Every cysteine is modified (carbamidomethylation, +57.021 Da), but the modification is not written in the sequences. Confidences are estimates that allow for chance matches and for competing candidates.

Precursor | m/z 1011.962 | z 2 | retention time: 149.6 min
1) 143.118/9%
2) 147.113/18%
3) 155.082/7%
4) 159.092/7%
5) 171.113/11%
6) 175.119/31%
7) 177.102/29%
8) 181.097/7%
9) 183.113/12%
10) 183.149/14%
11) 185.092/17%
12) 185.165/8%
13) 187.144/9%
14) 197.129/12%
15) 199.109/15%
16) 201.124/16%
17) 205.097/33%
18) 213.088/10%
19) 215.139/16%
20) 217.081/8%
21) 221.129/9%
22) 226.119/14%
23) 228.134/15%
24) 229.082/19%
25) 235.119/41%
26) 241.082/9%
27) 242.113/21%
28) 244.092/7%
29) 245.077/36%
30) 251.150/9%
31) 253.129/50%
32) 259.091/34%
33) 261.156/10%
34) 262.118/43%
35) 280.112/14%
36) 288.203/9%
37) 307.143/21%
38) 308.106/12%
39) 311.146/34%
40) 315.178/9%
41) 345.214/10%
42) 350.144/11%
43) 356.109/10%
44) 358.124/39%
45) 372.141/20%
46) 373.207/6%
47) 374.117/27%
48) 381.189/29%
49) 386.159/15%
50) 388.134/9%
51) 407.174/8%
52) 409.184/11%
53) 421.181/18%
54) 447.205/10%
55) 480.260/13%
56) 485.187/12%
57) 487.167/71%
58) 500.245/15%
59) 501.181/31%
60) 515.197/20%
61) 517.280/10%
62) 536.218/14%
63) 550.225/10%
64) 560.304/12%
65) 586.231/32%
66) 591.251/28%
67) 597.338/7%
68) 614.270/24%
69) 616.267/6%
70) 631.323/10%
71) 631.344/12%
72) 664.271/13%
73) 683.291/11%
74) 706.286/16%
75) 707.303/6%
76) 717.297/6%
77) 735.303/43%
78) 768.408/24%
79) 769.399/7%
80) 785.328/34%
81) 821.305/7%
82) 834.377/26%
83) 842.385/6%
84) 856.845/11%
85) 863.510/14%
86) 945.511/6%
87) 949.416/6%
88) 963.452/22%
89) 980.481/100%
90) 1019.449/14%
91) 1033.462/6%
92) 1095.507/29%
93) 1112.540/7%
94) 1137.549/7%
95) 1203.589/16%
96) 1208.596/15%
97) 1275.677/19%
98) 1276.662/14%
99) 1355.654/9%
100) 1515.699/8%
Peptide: GFGFVCFLDPDHAENAVK
Match confidence: strong
Competing matches: n/a
Chemical formula: C92H131N23O27S | Bonds covered: 12 of 17 | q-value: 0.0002 | Taxon: Schistosoma mansoni | Neutral mass: 2021.909 Da
Labelled peaks: 980.481 -> y9 | 262.118 -> b3 | 205.097 -> b2 | 381.189 -> a4 | 1095.507 -> y10 | 177.102 -> a2 | 768.408 -> y7 | 963.452 -> y9-NH3 | 147.113 -> y1 | 421.181 -> int. PDHA | 1208.596 -> y11 | 536.218 -> int. CFLD | 664.271 -> int. PDHAEN | 560.304 -> y5 | 631.344 -> y6 | 409.184 -> b4 | 350.144 -> int. PDH | 550.225 -> int. PDHAE | 1355.654 -> y12 | 1515.699 -> y13 | 407.174 -> int. FVC

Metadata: Sampled organism(s): Schistosoma mansoni. Sample details: material: male posterior third (back end); time: adult, 45 days after mouse infection; sex: male. The protease here was trypsin.